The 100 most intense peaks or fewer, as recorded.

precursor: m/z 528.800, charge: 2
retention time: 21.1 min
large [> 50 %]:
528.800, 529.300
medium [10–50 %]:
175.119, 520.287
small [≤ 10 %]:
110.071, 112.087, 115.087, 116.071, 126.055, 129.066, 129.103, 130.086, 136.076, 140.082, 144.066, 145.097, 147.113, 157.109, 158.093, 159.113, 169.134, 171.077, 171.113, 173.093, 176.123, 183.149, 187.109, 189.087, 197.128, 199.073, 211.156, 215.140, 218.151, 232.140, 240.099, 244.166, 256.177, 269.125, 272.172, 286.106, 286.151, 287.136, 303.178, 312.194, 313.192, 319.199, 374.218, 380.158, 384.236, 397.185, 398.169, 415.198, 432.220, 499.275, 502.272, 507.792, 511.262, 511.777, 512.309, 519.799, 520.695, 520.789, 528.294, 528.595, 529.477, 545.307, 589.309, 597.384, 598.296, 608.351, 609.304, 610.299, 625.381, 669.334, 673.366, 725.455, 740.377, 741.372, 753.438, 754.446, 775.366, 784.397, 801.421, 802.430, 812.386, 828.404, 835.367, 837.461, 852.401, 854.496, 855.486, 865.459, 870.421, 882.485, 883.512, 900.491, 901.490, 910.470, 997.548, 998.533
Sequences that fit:
- RVQQLQER - almost certain, 99%
PTMs: none
Molecular formula: C43H77N17O14
Cleavages seen: 7 of 7
Observed mass: 1055.585 Da
Interpreted peaks:
imm. R-NH3	112.087
y1-H2O+	157.109
y1-NH3+	158.093
y1+	175.119
y1+ isotope	176.123
b2+	256.177
y2-H2O+	286.151
y2-NH3+	287.136
b5++	313.192
b3+	384.236
y3-NH3+	415.198
y3+	432.220
precursor-H2O++	519.799
precursor-NH3++	520.287
precursor-NH3++ isotope	520.789
precursor++	528.800
precursor++ isotope	529.300
y4+	545.307
a5+	597.384
b5-NH3+	608.351
b5+	625.381
y5+	673.366
b6+	753.438
b6+ isotope	754.446
y6-NH3+	784.397
y6+	801.421
y6+ isotope	802.430
b7-NH3+	865.459
b7+	882.485
y7+	900.491
y7+ isotope	901.490

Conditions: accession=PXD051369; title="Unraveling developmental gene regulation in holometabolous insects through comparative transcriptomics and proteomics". The biological source of the sample is Bombyx mori. Conditions of this sample: material: whole animal; time: pupa, day 3 post-pupation; stage: pupa. enzyme=trypsin. The mass spectrometer used was Orbitrap Exploris 480, with HCD as the fragmentation method.